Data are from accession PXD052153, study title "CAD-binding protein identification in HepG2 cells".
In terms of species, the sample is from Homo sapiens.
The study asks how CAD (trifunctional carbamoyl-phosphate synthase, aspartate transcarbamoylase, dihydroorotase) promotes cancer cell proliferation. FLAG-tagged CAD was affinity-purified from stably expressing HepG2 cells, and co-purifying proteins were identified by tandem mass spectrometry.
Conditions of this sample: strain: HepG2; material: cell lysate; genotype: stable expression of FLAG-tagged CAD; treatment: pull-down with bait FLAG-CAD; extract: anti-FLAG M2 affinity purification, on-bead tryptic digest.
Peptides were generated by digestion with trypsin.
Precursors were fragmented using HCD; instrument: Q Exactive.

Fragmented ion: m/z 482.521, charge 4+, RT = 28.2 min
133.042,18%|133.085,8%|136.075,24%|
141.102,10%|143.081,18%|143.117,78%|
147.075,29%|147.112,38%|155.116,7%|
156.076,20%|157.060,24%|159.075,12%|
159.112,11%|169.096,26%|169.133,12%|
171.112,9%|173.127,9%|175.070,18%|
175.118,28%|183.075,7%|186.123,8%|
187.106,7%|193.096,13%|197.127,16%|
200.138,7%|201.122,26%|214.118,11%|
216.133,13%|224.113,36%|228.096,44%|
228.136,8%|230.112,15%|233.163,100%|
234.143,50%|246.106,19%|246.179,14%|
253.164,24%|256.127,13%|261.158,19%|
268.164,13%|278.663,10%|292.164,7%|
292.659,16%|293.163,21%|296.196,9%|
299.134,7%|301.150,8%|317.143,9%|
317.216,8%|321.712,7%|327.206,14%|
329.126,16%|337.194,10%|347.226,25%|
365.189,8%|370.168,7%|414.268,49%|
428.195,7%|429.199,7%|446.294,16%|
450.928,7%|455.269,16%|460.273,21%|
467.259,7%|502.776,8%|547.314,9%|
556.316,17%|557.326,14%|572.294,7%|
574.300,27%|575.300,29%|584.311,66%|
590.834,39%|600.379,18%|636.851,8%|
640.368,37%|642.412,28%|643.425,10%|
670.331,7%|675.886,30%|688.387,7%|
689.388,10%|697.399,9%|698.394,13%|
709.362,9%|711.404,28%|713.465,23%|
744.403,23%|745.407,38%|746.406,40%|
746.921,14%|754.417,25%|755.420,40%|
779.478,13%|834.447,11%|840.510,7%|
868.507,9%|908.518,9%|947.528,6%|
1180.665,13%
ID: FLSSAAAVSKE(cam)HPVVISK
Match confidence: 40%
Other possibilities: FLSSAAAVSK(cam)EHPVVISK - 35%; FLSSAAAVSKEH(cam)PVVISK - 15%
The peaks do not settle the modification site.
Protein: Multifunctional protein CAD (CAD, P27708) | Measured neutral mass: 1926.055 Da
Assigned peaks for the leading candidate: a2 (233.163) | y2 (234.143) | internal-SSA-H2O (228.096) | y10 2+ (590.834) | y1 (147.112) | y11 2+ (640.368) | y12 2+ (675.886) | y13 2+ (711.404) | y6 (642.412) | y3 (347.226) | internal-SSA (246.106) | b2 (261.158) | y4 (446.294) | internal-SAA (230.112) | y14 2+ (746.921) | y2-H2O (216.133) | y7 (779.478) | y10 (1180.665) | internal-AAA (214.118) | internal-SSAA (317.143) | internal-PVV (296.196) | y9 2+ (547.314) | internal-SAAA (301.150) | y12 3+ (450.928) | y6 2+ (321.712) | y8-H2O (947.528)